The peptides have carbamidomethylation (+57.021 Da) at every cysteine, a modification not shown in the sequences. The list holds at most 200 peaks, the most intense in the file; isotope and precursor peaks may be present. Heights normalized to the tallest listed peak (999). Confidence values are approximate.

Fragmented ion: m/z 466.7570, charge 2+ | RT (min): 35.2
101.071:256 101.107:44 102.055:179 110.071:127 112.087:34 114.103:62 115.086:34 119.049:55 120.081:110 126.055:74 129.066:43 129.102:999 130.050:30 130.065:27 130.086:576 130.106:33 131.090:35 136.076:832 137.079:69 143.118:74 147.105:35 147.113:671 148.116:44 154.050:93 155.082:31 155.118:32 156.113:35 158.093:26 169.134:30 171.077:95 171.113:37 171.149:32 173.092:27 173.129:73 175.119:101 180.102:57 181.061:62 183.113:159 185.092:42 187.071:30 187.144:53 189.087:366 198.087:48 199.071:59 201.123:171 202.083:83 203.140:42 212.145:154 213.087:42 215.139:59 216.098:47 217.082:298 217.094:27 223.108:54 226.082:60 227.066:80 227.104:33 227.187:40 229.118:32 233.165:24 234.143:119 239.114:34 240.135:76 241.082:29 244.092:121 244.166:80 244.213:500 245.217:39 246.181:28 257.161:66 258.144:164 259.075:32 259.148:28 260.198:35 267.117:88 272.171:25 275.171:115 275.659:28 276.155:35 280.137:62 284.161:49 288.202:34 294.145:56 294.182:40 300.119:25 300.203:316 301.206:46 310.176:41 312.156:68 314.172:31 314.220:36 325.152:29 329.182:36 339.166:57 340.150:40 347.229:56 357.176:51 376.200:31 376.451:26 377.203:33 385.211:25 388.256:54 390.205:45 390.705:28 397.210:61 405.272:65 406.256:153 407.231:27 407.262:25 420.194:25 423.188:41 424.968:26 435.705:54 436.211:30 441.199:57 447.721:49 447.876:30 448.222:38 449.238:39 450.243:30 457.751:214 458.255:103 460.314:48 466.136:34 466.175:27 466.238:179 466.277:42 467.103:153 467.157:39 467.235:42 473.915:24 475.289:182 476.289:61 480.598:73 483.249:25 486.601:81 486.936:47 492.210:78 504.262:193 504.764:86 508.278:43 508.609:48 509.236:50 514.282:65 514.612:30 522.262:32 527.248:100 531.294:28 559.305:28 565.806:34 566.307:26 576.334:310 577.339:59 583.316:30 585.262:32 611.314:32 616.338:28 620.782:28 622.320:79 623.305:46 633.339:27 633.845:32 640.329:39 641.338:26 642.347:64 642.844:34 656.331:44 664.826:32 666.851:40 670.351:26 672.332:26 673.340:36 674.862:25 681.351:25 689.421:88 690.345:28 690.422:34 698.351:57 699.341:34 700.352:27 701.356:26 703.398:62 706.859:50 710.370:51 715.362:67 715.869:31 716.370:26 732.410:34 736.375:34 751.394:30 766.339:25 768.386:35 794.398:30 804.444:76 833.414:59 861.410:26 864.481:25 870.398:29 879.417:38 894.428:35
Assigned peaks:
147.113  y1 +K
275.171  y2 +Q
388.256  y3 +L
475.289  y4 +S
576.334  y5 +T
689.421  y6 +L
804.444  y7 +D
244.092  b2 +QD
357.176  b3 +L
129.102  y1-H2O
130.086  y1-NH3
257.161  y2-H2O
258.144  y2-NH3
559.305  y5-NH3
226.082  b2-H2O
227.066  b2-NH3
339.166  b3-H2O
340.150  b3-NH3
441.199  b4-NH3
527.248  b5-H2O
640.329  b6-H2O
768.386  b7-H2O
101.071  a1
216.098  a2
329.182  a3
457.751  prec-H2O²⁺
101.107  imm. K
131.090  y1-NH3+i
148.116  y1+i
259.148  y2-NH3+i
458.255  prec-H2O²⁺+i
476.289  y4+i
577.339  y5+i
641.338  b6-H2O+i
690.422  y6+i
Suggested sequence: QDLTSLQK
Confidence: 99%
PTMs: none
Elemental formula: C39H69N11O15
Monoisotopic mass: 931.4975 Da
Cleavages seen: 7 of 7
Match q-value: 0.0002
From protein: Diaphanous protein, homolog 1, putative (EHI_118260, C4LZ08)
Organism: Entamoeba histolytica

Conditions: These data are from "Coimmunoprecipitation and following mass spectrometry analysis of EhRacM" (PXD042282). In terms of species, the sample is from Entamoeba histolytica HM-1:IMSS. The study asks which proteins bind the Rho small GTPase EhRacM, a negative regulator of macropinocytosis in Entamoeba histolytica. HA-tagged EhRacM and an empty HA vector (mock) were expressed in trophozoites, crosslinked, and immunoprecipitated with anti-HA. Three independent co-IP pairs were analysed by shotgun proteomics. Sample conditions: strain: HM-1:IMSS; material: trophozoites; genotype: HA-EhRacM overexpression; treatment: DSP crosslinking; medium: BIS medium; extract: anti-HA co-immunoprecipitation eluate. The proteins had been digested by trypsin. The peptides were measured on Orbitrap Fusion Lumos.